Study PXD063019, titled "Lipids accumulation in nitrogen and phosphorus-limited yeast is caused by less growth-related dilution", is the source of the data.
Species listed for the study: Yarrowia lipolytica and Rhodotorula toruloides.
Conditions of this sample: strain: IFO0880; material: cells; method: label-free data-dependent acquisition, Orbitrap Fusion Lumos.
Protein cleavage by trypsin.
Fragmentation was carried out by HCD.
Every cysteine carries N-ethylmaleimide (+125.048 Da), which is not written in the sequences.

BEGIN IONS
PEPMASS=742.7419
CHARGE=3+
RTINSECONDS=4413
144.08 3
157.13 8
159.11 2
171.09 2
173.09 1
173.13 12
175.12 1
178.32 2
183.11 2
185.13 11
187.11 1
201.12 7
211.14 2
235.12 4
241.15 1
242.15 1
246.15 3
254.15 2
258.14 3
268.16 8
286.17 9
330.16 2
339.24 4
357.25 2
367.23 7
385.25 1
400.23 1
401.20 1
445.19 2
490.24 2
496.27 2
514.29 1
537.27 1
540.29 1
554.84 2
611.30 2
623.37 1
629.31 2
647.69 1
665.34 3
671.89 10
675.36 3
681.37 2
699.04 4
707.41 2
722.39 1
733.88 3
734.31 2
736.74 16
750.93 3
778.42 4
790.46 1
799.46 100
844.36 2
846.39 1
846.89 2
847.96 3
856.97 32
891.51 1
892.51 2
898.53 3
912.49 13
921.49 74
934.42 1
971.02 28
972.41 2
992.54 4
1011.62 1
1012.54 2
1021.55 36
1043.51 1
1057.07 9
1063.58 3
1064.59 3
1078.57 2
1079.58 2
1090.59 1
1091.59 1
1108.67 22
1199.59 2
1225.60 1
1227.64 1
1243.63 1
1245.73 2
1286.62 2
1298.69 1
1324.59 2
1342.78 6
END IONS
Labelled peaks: y1 +R = 175.12; y2 +A = 246.15; y7 = 799.46; y7++ = 400.23; y8 +V = 898.53; y9 +I = 1011.62; y10 +P = 1108.67; y10++ = 554.84; y11 +H = 1245.73; y11++ = 623.37; y12 +P = 1342.78; y12++ = 671.89; y13++ +A = 707.41; y14++ +S = 750.93; y16++ +DP = 856.97; y17++ +E = 921.49; y18++ +V = 971.02; y18+++ = 647.69; y19++ +T = 1021.55; y19+++ = 681.37; y20++ +A = 1057.07; b2 +LA = 185.13; b3 +T = 286.17; b4 +V = 385.25; b5 +E = 514.29; b6 +D = 629.31; y15-H2O++ = 790.46; y16-H2O++ = 847.96; y17-H2O++ = 912.49; y19-H2O++ = 1012.54; b3-H2O = 268.16; b4-H2O = 367.23; b5-H2O = 496.27; b6-H2O = 611.30; a2 = 157.13; a4 = 357.25; precursor-H2O+++ = 736.74; int AT = 173.09; int TV-CO = 173.13; int TV-H2O = 183.11; int TV = 201.12; int PI = 211.14; int PH = 235.12; int TVE = 330.16; int ATVE = 401.20; int TVED = 445.19; int PSAPH = 490.24
Leading candidate: LATVEDPSAPHPIVPLLTEAR
Probability correct: 0.99
Other contenders: none
Modifications: none
Intensity explained: 85%
Backbone bonds with an ion: 16 of 20
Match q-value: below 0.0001
Taxon: Rhodotorula toruloides
Measured neutral mass: 2225.204 Da
Specificity: one end was not made by the enzyme